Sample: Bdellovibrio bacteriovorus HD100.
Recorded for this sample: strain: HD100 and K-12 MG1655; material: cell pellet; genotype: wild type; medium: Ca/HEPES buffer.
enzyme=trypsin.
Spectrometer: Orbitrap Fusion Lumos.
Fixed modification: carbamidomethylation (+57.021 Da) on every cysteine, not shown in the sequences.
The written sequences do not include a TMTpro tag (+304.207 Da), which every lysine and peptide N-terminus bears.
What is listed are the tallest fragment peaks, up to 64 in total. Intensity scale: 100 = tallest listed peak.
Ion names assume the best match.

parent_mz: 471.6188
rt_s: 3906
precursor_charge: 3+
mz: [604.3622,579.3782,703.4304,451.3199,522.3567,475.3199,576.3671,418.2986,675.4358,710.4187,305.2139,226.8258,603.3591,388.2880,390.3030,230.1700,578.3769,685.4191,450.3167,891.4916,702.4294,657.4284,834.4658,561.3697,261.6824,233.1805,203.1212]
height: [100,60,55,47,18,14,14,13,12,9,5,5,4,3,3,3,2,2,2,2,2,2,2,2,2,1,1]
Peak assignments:
451.32	y1 +K
522.36	y2 +A
261.68	y2^2
579.38	y3 +G
710.42	y4 +M
418.30	b1 +L
475.32	b2 +G
604.36	b3 +E
703.43	b4 +V
834.47	b5 +M
891.49	b6 +G
561.37	y3-H2O
685.42	b4-H2O
390.30	a1
576.37	a3
675.44	a4
305.21	cleaved tag
Best hit: LGEVMGAK (prob. 99%)
Modifications: only the fixed ones
Chemical formula: C50[13C]14H111N11[15N]4O17S
Calculated mass: 1411.8354 Da
Precursor mass error: -0.6 ppm
Share of listed intensity explained: 93%
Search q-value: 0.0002
Source protein: Oxidoreductase (fabG, Q6MLN8)
Residues: 140-147
Species: Bdellovibrio bacteriovorus
Order not fixed by the main ion series: none